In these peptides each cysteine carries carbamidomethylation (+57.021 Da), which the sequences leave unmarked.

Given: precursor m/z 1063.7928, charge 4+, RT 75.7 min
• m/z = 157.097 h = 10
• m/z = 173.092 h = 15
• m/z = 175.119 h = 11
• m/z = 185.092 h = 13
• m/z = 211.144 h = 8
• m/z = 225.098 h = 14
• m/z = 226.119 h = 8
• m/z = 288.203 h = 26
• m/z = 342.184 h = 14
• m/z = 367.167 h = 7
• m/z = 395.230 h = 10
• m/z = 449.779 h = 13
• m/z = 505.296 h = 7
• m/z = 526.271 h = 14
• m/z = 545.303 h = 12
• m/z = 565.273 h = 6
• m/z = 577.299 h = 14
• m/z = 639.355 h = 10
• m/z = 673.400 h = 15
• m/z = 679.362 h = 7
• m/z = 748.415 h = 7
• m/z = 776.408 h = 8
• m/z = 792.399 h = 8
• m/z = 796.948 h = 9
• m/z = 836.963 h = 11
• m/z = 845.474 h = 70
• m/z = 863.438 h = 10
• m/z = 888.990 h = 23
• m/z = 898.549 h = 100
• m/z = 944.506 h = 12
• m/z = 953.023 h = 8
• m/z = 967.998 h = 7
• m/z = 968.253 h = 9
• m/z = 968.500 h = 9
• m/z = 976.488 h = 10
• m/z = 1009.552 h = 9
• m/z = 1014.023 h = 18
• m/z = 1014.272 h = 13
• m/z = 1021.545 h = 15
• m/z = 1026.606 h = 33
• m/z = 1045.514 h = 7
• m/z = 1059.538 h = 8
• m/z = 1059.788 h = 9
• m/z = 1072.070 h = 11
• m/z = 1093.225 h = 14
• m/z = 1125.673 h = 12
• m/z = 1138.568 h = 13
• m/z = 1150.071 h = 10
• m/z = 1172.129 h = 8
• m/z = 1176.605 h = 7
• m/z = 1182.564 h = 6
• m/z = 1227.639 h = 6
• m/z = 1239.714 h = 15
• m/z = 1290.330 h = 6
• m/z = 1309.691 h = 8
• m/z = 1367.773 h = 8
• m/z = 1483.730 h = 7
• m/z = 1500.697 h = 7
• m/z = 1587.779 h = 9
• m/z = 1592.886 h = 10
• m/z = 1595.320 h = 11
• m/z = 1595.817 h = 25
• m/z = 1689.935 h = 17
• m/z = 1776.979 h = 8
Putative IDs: {"EAPSPLMIHSPQMSQFQSLTHQSPPQQNVQPKKQELR": "99%"}
Modifications: none
Molecular formula: C184H295N55O57S2
Calculated mass: 4251.1317 Da
Precursor error: +2.4 ppm
Bond coverage: 21 of 36
Protein's organism: Homo sapiens
Ion assignments: 157.097 (internal PS-CO) | 173.092 (a2+) | 175.119 (y1+) | 185.092 (internal PS) | 211.144 (internal PL) | 225.098 (internal HS) | 226.119 (internal PQ) | 288.203 (y2+) | 342.184 (internal PLM) | 395.230 (internal PSPL) | 449.779 (y7++) | 505.296 (y8-NH3++) | 526.271 (internal PSPLM) | 545.303 (y4+) | 565.273 (internal PPQQN) | 577.299 (b6-H2O+) | 639.355 (internal PSPLMI) | 673.400 (y5+) | 679.362 (internal PLMIHS) | 748.415 (y12++) | 796.948 (y13++) | 836.963 (y14-NH3++) | 845.474 (y14++) | 888.990 (y15++) | 898.549 (y7+) | 944.506 (y16-NH3++) | 953.023 (y16++) | 976.488 (b9+) | 1021.545 (y17++) | 1026.606 (y8+) | 1045.514 (b10-H2O+) | 1059.538 (prec-NH3++++) | 1059.788 (prec-NH3++++ iso1) | 1072.070 (y18++) | 1125.673 (y9+) | 1138.568 (y29+++) | 1172.129 (y20++) | 1227.639 (y21-NH3++) | 1239.714 (y10+) | 1309.691 (y22++) | 1367.773 (y11+) | 1592.886 (y13+) | 1595.320 (y27++) | 1595.817 (y27++ iso1) | 1689.935 (y14+) | 1776.979 (y15+)

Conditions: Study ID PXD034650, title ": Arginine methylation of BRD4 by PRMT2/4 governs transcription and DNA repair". The sample was prepared from Homo sapiens. The sample: strain: HEK293T; material: Myc-BRD4 immunoprecipitate gel band; genotype: overexpression of Myc-BRD4. Proteins were subjected to digestion with trypsin. Fragment spectra were generated by HCD and measured on Orbitrap Fusion Lumos.